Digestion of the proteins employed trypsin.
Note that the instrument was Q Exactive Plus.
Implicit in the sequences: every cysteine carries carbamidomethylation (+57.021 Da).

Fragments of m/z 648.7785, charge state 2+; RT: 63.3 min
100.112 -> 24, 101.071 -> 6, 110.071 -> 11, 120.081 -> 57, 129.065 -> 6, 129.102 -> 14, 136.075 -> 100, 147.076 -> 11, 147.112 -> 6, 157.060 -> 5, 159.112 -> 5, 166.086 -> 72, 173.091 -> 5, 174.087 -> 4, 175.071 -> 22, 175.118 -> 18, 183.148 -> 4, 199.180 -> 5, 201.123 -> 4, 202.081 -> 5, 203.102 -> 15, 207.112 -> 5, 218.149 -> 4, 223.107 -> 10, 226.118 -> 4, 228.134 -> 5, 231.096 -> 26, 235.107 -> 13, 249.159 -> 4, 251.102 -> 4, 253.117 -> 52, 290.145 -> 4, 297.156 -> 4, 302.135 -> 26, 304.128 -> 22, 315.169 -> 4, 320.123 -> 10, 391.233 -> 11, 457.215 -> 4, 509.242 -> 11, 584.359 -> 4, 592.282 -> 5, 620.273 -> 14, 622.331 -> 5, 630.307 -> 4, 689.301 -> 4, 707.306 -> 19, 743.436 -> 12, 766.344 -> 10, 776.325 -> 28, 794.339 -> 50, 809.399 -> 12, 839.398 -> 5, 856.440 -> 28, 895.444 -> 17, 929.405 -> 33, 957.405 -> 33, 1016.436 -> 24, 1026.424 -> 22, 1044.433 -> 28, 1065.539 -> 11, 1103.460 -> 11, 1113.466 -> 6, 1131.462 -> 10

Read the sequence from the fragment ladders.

The neutral mass of the precursor (m/z 648.7785, 2+) is 1295.542 Da.

The b ions, taken from the N-terminus, build up from a proton (1.007):
b 457.215: +456.208 = a gap, not read here
b 620.273: +163.058 = Y
b 707.306: +87.033 = S
b 794.339: +87.033 = S
b 957.405: +163.066 = Y
b 1044.433: +87.028 = S
b 1131.462: +87.029 = S
Remainder from the last b ion to MH+ minus water: 147.08 = F

Sequence with mass gaps: {456.208}YSSYSSF.

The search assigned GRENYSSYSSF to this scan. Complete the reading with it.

- GREN: calculated 456.208, observed 456.208
Its calculated mass is 1295.542 Da, and the precursor gives 1295.542.

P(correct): 0.99
Marked peaks: 166.086 (y1 +F); 253.117 (y2 +S); 457.215 (b4); 620.273 (b5 +Y); 707.306 (b6 +S); 794.339 (b7 +S); 957.405 (b8 +Y); 1044.433 (b9 +S); 1131.462 (b10 +S); 235.107 (y2-H2O); 689.301 (b6-H2O); 776.325 (b7-H2O); 1026.424 (b9-H2O); 1113.466 (b10-H2O); 592.282 (a5); 766.344 (a7); 929.405 (a8); 1016.436 (a9); 147.076 (internal SS-CO); 157.060 (internal SS-H2O); 175.071 (internal SS); 223.107 (internal YS-CO); 251.102 (internal YS); 120.081 (Imm-F); 136.075 (Imm-Y)